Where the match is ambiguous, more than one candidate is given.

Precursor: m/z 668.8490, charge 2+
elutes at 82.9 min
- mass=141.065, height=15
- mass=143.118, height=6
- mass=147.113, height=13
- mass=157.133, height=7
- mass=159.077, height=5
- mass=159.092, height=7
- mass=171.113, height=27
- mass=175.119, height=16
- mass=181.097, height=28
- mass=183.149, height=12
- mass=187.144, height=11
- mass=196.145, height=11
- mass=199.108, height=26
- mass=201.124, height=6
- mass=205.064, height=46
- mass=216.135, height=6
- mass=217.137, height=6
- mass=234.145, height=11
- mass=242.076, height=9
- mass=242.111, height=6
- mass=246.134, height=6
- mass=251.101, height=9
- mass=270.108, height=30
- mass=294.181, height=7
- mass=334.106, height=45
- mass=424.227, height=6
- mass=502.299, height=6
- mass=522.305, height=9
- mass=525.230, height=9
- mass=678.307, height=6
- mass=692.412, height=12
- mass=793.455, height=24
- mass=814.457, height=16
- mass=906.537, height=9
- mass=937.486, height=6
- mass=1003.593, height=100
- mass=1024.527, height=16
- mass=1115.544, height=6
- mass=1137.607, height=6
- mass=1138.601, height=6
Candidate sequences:
  M(+15.99)GEPLTAVYAIR [99%]
Modified residues: oxidation on M1
Precursor error: -1.7 ppm
Bond coverage: 7 of 11
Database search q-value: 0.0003
Protein match: Transcriptional regulator (Crp/Fnr family) (fnrL, Q1LLR0)
Residues: 46-57
Species: Cupriavidus metallidurans
Residues whose order the peaks leave open: M1-G2, A7-V8, Y9-I11
Ion assignments:
1003.593,y9
205.064,b2
334.106,b3
270.108,b3-CH4SO
171.113,int. AV
793.455,y7
175.119,y1
141.065,b2-CH4SO
692.412,y6
522.305,y4
906.537,y8
143.118,int. AV-CO
502.299,y9(2+)

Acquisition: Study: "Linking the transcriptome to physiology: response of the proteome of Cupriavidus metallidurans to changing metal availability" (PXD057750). This one is from Cupriavidus metallidurans CH34. Experimental condition: medium: Tris-buffered mineral salt medium with sodium gluconate. Cleavage enzyme: trypsin. The fragmentation method was HCD, and the measurements were made on Orbitrap Exploris 480.